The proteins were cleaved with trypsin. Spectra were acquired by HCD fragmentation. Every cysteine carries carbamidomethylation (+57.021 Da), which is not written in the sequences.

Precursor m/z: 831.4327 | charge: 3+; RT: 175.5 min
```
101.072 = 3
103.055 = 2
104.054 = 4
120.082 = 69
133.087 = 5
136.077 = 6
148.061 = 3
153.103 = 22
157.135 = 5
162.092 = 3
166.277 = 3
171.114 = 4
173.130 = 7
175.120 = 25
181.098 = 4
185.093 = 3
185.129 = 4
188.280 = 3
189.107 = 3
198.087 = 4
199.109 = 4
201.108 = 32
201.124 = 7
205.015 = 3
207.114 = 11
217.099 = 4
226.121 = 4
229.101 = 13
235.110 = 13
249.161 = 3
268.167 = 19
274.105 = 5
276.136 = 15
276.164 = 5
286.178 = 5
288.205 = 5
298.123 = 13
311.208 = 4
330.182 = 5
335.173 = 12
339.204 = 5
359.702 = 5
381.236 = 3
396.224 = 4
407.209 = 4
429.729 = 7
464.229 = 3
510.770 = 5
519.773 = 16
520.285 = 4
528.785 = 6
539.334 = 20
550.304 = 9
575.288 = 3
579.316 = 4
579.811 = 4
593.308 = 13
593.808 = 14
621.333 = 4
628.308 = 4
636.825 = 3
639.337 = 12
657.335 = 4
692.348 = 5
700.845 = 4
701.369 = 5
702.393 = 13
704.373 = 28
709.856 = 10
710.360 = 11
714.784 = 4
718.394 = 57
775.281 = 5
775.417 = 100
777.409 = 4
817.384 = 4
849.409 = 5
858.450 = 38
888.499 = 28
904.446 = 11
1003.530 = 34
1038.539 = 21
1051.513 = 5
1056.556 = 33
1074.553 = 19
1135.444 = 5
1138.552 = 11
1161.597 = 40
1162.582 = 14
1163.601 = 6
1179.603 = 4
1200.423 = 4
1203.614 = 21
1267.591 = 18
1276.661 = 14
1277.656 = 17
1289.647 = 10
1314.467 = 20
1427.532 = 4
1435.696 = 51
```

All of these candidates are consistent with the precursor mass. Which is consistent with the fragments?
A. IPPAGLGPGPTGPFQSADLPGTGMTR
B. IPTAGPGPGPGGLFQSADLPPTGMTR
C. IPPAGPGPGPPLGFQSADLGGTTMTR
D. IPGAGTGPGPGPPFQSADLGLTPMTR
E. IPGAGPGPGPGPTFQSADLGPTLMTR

Selected: E, IPGAGPGPGPGPTFQSADLGPTLMTR.

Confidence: very likely
Matched peaks: y7+ 775.417, immonium F 120.082, y6+ 718.394, y11+ 1161.597, b11+ 858.450, y9+ 1003.530, b13+ 1056.556, b9+ 704.373, y8+ 888.499, y1+ 175.120, b14+ 1203.614, b13-H2O+ 1038.539, y10+ 1074.553, b3+ 268.167, int(FQ) 276.136, y13-NH3++ 710.360, y13-H2O++ 709.856, y12+ 1289.647, b7+ 550.304, y10-H2O++ 528.785, int(SAD) 274.105, y6++ 359.702, y6-NH3+ 701.369, b4+ 339.204, y2+ 276.164, y5+ 621.333, y3+ 407.209, int(PT) 199.109, int(PGPTFQ) 628.308, a4+ 311.208, int(LG) 171.114, int(PT-H2O) 181.098, b5+ 396.224, y4+ 520.285, immonium M 104.054, int(PGA) 226.121, y12-NH3++ 636.825, immonium Q 101.072